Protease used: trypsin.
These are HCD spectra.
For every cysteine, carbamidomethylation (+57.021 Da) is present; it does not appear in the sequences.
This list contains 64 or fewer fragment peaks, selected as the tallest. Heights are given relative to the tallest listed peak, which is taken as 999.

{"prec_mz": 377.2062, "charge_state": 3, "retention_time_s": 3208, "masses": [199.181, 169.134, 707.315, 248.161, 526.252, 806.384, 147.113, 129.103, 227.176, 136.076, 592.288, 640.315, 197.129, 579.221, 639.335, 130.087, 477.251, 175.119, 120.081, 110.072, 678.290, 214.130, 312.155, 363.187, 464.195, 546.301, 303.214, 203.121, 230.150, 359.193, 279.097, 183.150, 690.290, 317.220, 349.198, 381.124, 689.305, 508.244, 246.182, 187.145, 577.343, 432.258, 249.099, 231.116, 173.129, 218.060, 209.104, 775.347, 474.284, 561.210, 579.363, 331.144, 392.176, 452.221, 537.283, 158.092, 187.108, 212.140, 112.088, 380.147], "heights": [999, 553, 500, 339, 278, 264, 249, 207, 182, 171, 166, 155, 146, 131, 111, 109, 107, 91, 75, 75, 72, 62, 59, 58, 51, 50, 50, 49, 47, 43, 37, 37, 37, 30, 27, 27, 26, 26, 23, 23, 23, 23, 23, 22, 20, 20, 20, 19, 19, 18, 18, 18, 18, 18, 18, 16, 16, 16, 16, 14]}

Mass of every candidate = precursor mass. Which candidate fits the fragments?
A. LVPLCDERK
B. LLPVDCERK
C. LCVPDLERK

B (LLPVDCERK).

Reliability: very high
Peak annotations: 147.113 -> y1 +K; 303.214 -> y2 +R; 432.258 -> y3 +E; 592.288 -> y4 +C; 707.315 -> y5 +D; 806.384 -> y6 +V; 452.221 -> y7(2+) +P; 227.176 -> b2 +LL; 129.103 -> y1-H2O; 130.087 -> y1-NH3; 689.305 -> y5-H2O; 690.290 -> y5-NH3; 199.181 -> a2; 169.134 -> internal PV-CO; 197.129 -> internal PV; 312.155 -> internal PVD; 561.210 -> internal DCER; 112.088 -> R-NH3 immonium